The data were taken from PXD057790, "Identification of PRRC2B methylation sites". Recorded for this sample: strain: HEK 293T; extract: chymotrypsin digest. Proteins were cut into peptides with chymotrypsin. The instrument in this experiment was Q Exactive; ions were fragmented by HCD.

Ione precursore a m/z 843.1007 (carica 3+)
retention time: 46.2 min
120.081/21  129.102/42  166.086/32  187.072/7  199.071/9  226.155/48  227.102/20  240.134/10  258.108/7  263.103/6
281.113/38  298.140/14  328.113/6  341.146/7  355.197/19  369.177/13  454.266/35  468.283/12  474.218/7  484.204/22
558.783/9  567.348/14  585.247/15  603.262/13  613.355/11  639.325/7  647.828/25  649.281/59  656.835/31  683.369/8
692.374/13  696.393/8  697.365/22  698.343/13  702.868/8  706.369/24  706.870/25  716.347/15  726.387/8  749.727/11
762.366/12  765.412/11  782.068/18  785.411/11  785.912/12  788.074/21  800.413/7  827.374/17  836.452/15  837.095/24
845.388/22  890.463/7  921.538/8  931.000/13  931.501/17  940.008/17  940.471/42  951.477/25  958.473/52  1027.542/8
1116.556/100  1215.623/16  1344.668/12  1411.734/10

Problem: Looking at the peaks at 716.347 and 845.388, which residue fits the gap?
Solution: It works out to 129.041, which fits glutamate (E) (residue mass 129.043).

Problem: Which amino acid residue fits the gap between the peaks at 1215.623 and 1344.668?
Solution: Subtraction gives 129.045, which matches the residue mass of glutamate (E) (129.043).

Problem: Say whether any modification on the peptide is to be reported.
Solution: No, there is none to report.

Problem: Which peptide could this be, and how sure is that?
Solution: ESEKEIELPKEVPEKLPEAADF (99%)

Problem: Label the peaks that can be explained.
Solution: 120.081: imm. F | 166.086: y1 | 187.072: AD internal | 199.071: b2-18 | 226.155: PK internal | 227.102: PE internal | 258.108: AAD internal | 263.103: y2-18 | 281.113: y2 | 298.140: PEA internal | 328.113: b3-18 | 355.197: PKE internal | 369.177: PEAA internal | 454.266: PKEV internal | 468.283: ELPK internal | 474.218: b4 | 484.204: PEAAD internal | 558.783: y10(2+) | 585.247: b5-18 | 603.262: b5 | 647.828: b11-18(2+) | 649.281: y6 | 656.835: b11(2+) | 697.365: b12-18(2+) | 706.369: b12(2+) | 706.870: b12(2+) 13C | 716.347: b6 | 762.366: y7 | 785.411: y14(2+) | 785.912: y14(2+) 13C | 827.374: b7-18 | 837.095: precursor-18(3+) | 845.388: b7 | 890.463: y8 | 931.000: b16-18(2+) | 931.501: b16-17(2+) | 940.008: b16(2+) | 940.471: b8-18 | 958.473: b8 | 1027.542: y18(2+) | 1116.556: y10 | 1215.623: y11 | 1344.668: y12 | 1411.734: b12

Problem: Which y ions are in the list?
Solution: y1, y2, y6, y7, y8, y10, y11, y12, y14 and y18.

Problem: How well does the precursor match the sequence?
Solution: We calculate m/z 843.0986, so the error is +2.4 ppm.